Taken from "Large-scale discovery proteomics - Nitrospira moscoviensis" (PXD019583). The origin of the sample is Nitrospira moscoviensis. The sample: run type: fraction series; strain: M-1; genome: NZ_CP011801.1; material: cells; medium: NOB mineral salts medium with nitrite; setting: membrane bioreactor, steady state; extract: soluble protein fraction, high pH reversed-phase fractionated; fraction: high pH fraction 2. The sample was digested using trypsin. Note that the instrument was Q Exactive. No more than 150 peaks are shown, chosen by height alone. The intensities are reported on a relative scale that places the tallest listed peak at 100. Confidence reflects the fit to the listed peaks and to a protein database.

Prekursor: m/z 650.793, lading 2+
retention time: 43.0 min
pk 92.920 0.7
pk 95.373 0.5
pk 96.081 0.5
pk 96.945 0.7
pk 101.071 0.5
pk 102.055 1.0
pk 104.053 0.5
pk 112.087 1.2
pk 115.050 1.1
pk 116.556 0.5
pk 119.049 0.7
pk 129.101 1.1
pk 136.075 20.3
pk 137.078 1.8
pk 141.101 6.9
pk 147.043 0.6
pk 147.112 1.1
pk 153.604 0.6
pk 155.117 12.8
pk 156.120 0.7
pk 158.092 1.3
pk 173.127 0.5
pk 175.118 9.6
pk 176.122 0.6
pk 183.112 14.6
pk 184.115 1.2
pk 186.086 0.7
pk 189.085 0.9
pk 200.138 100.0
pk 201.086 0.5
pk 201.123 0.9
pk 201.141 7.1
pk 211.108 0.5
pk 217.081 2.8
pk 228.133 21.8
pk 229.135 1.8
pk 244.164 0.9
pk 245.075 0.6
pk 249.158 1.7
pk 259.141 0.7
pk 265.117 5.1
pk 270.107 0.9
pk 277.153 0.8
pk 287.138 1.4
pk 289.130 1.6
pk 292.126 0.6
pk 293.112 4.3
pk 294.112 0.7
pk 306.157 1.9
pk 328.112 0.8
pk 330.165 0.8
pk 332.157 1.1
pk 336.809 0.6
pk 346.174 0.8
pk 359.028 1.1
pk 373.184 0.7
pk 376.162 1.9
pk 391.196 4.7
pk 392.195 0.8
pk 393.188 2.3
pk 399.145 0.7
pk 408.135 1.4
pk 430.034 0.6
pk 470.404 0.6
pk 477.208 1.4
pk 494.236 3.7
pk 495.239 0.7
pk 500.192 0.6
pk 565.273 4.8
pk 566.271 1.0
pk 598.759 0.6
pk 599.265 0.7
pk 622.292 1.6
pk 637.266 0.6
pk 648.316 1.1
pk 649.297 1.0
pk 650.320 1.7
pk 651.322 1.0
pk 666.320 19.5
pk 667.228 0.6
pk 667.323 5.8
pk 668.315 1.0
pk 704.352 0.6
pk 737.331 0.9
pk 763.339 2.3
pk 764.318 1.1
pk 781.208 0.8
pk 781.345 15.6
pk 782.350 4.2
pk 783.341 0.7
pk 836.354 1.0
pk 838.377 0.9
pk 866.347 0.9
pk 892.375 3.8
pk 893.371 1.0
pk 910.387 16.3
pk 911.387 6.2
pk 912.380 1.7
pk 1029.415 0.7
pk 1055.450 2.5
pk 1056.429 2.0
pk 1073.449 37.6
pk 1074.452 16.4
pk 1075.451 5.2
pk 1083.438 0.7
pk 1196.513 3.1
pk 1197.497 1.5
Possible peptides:
1. NIYEDTATSMR, probability 0.99
PTMs: none | Theoretical neutral mass: 1299.5765 Da | Observed mass: 1299.571 Da | Peptide ends: one end was not made by the enzyme | Stretches of unproven order: N1-I2
Peak labels:
102.055	imm(E)
104.053	imm(M)
112.087	imm(R-NH3)
136.075	imm(Y)
137.078	imm(Y) isotope
158.092	y1-NH3
175.118	y1
176.122	y1 isotope
189.085	int(TS)
200.138	a2
201.141	a2 isotope
211.108	b2-NH3
217.081	int(DT)
228.133	b2
229.135	b2 isotope
245.075	int(ED)
249.158	int(IY-CO)
265.117	int(YE-CO)
277.153	int(IY)
289.130	y2-NH3
293.112	int(YE)
294.112	int(YE) isotope
306.157	y2
373.184	b3-H2O
376.162	y3-NH3
391.196	b3
392.195	b3 isotope
393.188	y3
408.135	int(YED)
477.208	y4-NH3
494.236	y4
495.239	y4 isotope
565.273	y5
666.320	y6
667.323	y6 isotope
763.339	y7-H2O
764.318	y7-NH3
781.345	y7
782.350	y7 isotope
892.375	y8-H2O
893.371	y8-H2O isotope
910.387	y8
911.387	y8 isotope
1056.429	y9-NH3
1073.449	y9
1074.452	y9 isotope
1075.451	y9 2nd isotope